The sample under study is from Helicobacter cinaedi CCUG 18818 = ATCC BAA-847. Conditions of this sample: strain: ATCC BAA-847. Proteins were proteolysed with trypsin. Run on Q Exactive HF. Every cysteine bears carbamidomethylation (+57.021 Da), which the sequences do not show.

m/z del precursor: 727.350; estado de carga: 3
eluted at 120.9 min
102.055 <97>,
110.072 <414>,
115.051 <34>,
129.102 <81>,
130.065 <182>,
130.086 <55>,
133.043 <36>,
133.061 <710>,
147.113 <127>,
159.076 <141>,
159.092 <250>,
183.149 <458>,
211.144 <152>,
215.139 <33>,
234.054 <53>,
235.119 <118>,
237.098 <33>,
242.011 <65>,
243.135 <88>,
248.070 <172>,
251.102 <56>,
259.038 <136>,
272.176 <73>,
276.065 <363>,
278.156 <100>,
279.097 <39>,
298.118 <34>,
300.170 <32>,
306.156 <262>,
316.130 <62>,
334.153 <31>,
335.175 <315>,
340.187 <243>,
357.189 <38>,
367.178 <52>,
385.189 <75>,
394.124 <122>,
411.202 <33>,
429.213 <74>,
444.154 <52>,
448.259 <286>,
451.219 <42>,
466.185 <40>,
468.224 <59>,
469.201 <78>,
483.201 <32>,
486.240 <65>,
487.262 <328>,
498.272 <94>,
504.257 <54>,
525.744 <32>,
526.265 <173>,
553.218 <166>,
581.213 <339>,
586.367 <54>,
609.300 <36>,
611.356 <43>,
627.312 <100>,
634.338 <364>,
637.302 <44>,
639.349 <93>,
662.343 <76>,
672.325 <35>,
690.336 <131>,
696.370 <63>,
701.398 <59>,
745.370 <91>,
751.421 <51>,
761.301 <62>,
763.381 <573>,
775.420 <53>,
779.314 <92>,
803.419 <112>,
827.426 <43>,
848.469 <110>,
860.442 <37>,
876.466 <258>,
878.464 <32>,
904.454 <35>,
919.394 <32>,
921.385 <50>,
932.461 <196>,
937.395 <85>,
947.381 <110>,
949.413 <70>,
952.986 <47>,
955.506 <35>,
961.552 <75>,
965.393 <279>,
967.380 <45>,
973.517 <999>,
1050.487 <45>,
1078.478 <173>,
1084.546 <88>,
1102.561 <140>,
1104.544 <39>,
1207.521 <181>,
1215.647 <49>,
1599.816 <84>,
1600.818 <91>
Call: DCPAHPTWLEPIEWLGMK (0.99)
Theoretical neutral mass: 2179.0231 Da
Backbone bonds with an ion: 14 of 17
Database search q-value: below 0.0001
Protein match: Biotin sulfoxide reductase (bisC, A0AAI8MPH3)
Protein's organism: Helicobacter cinaedi
Observed mass: 2179.028 Da
Order taken from the database: D1-C2, P3-A4, P6-T7
Assignments:
147.11: y1
278.16: y2
335.18: y3
448.26: y4
634.34: y5
763.38: y6
876.47: y7
973.52: y8
487.26: y8 2+
1102.56: y9
1215.65: y10
1599.82: y13
952.99: y16 2+
276.07: b2
444.15: b4
581.21: b5
779.31: b7
965.39: b8
483.20: b8 2+
1078.48: b9
1207.52: b10
129.10: y1-H2O
130.09: y1-NH3
745.37: y6-H2O
955.51: y8-H2O
1084.55: y9-H2O
761.30: b7-H2O
947.38: b8-H2O
248.07: a2
553.22: a5
937.40: a8
1050.49: a9
183.15: internal PI-CO
211.14: internal PI
215.14: internal LE-CO
235.12: internal HP
243.14: internal LE
272.18: internal WL-CO
298.12: internal EW-H2O
300.17: internal WL
306.16: internal PAH
316.13: internal EW
340.19: internal LEP
367.18: internal PTW-H2O
385.19: internal PTW
411.20: internal WLE-H2O
429.21: internal WLE
466.19: internal CPAH
498.27: internal PTWL
504.26: internal PAHPT
526.27: internal WLEP
627.31: internal PTWLE
639.35: internal PIEWL
690.34: internal PAHPTW
696.37: internal PIEWLG
102.06: imm. E
110.07: imm. H
133.04: imm. C(cam)
159.09: imm. W
1600.82: y13 13C